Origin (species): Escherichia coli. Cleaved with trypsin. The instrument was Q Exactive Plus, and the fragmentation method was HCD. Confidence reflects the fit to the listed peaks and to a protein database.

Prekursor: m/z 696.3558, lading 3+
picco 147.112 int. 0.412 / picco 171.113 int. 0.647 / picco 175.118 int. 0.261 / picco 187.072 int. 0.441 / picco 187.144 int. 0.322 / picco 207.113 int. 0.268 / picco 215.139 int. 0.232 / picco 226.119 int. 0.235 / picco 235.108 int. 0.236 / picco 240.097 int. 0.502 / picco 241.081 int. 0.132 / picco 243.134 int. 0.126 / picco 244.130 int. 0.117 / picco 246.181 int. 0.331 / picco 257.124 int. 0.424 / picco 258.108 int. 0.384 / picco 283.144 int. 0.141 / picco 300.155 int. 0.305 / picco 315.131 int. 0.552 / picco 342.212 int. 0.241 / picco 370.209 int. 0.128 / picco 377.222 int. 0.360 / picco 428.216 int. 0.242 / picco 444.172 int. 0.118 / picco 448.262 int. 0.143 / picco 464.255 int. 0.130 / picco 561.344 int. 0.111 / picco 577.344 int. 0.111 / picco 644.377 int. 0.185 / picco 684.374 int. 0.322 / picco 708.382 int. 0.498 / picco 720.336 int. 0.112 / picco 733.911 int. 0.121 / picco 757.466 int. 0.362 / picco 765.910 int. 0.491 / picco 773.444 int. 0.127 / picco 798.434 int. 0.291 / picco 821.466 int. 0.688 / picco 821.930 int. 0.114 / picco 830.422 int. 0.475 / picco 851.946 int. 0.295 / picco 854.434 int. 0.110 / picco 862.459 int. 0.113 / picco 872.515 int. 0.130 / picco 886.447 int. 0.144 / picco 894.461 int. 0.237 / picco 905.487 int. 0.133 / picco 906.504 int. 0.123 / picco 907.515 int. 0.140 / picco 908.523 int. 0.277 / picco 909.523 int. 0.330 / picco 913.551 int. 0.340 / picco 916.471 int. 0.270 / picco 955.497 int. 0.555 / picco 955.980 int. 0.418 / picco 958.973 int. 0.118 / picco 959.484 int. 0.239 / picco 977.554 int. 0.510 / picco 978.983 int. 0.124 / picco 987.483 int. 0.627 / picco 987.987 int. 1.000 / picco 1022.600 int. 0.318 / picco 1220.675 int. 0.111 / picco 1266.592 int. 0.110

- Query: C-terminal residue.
  Residue: lysine (K).

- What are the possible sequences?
  IGEQEYFDKGVLM(ox)IAMVK - 95%

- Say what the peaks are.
  147.112 [y1], 171.113 [b2], 246.181 [y2], 300.155 [b3], 315.131 [int(GEQ)], 377.222 [y3], 428.216 [b4], 444.172 [int(GEQE)], 448.262 [y4], 561.344 [y5], 644.377 [y6-CH4SO], 684.374 [y12^2], 708.382 [y6], 733.911 [y13-CH4SO^2], 757.466 [y7-CH4SO], 765.910 [y13^2], 798.434 [y14-CH4SO^2], 821.466 [y7], 821.930 [y14-NH3^2], 830.422 [y14^2], 862.459 [y15-CH4SO^2], 894.461 [y15^2], 913.551 [y9-CH4SO], 955.497 [y17-CH4SO^2], 958.973 [y16^2], 977.554 [y9], 978.983 [y17-NH3^2], 987.483 [y17^2], 987.987 [y17^2 M+1], 1220.675 [y11], 1266.592 [b11]